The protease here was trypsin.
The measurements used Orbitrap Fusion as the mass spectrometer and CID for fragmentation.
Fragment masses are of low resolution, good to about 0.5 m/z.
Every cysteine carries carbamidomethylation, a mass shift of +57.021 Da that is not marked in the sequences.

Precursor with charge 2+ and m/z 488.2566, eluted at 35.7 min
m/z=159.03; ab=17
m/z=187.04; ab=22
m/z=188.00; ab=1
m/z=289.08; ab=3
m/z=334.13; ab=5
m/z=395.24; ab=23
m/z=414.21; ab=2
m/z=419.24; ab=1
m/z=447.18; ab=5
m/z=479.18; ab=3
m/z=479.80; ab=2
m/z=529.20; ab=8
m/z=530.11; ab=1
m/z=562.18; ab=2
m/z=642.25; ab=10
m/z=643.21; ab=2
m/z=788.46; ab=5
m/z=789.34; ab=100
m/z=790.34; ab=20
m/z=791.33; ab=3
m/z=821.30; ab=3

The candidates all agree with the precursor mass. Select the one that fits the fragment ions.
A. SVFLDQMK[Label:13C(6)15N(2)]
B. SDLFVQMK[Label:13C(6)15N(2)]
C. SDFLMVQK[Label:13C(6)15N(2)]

Answer: A
Number of matched b and y ions: 10 for A, 3 for B and 1 for C.

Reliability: 0.99
Peaks accounted for: y3 (414.21); y4 (529.20); y5 (642.25); y6 (789.34); y6^2+ (395.24); b2 (187.04); b3 (334.13); b4 (447.18); b5 (562.18); b7 (821.30); a2 (159.03); precursor-18^2+ (479.18); y4 M+1 (530.11); y5 M+1 (643.21); y6 M+1 (790.34)